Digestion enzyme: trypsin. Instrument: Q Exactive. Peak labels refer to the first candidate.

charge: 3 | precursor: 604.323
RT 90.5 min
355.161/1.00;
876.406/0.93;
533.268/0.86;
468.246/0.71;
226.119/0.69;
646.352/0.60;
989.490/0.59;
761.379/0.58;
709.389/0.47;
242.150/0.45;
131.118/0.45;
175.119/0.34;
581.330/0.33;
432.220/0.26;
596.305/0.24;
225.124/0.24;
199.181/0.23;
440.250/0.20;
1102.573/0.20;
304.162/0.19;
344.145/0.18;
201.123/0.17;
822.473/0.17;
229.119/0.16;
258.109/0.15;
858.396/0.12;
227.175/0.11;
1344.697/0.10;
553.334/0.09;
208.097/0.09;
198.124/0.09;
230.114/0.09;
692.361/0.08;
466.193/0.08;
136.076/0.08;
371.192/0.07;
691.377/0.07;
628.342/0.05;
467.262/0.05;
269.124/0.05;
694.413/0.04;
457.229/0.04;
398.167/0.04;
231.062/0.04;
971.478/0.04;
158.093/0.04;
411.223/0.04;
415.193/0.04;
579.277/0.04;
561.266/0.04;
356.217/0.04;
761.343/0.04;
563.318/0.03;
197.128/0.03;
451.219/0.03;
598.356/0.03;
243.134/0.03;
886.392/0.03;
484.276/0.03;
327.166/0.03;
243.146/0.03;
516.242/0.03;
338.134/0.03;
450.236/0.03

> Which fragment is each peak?
- 175.12: y1 +R
- 304.16: y2 +E
- 432.22: y3 +Q
- 533.27: y4 +T
- 646.35: y5 +L
- 761.38: y6 +D
- 876.41: y7 +D
- 989.49: y8 +I
- 1102.57: y9 +I
- 1344.70: y11 +EI
- 242.15: b2 +LQ
- 467.26: b4 +PQ
- 596.31: b5 +E
- 709.39: b6 +I
- 822.47: b7 +I
- 158.09: y1-NH3
- 415.19: y3-NH3
- 516.24: y4-NH3
- 628.34: y5-H2O
- 858.40: y7-H2O
- 971.48: y8-H2O
- 225.12: b2-NH3
- 450.24: b4-NH3
- 579.28: b5-NH3
- 691.38: b6-H2O
- 692.36: b6-NH3
- 198.12: internal-QP-CO
- 199.18: internal-II-CO
- 201.12: internal-ID-CO
- 226.12: internal-QP
- 227.18: internal-II
- 229.12: internal-ID
- 230.11: internal-TQ
- 231.06: internal-DD
- 243.13: internal-EI
- 258.11: internal-QE
- 344.15: internal-IDD
- 355.16: internal-PQE
- 356.22: internal-EII
- 371.19: internal-QEI
- 457.23: internal-IIDD
- 468.25: internal-PQEI
- 484.28: internal-QEII
- 581.33: internal-PQEII
- 694.41: internal-PQEIII

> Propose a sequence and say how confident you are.
LQPQEIIIDDLTQER
Assignment confidence: firm

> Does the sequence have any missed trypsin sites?
None were missed.

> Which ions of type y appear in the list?
y1, y2, y3, y4, y5, y6, y7, y8, y9 and y11.

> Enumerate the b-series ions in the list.
b2, b4, b5, b6 and b7.

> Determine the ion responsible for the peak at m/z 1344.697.
m/z 1344.697 represents y11, namely the last 11 residues (EIIIDDLTQER), charge 1+.